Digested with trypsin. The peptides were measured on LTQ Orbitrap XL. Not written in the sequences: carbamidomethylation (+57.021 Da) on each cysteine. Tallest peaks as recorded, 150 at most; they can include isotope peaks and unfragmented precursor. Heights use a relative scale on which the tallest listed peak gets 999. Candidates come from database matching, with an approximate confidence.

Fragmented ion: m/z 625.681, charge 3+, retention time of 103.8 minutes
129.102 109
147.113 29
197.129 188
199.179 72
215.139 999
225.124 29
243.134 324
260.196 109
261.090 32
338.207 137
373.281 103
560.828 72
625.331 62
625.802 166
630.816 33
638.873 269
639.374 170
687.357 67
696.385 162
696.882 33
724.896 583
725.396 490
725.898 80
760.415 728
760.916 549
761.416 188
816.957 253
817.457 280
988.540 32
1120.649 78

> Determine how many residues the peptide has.
Length: 18 residues.

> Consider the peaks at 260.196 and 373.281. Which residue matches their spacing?
The residue mass of leucine or isoleucine (L/I) is 113.084, which matches the gap of 113.085.

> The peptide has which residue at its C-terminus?
Lysine (K).

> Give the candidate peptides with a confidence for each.
EIIAGN[Deamidated]GVGPNKDHVLLK
Assignment confidence: near certain, 98%

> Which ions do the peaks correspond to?
a2+ at 215.139, y15++ at 760.415, y14++ at 724.896, y15++ isotope at 760.916, y14++ isotope at 725.396, b2+ at 243.134, y16++ isotope at 817.457, y12++ at 638.873, y16++ at 816.957, y15++ 2nd isotope at 761.416, y12++ isotope at 639.374, y13++ at 696.385, b3-H2O+ at 338.207, y1-H2O+ at 129.102, y2+ at 260.196, y3+ at 373.281, y14++ 2nd isotope at 725.898, y10+ at 1120.649, y10++ at 560.828, y13++ isotope at 696.882, b2-H2O+ at 225.124, y1+ at 147.113

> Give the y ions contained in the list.
y1, y2, y3, y10, y12, y13, y14, y15 and y16.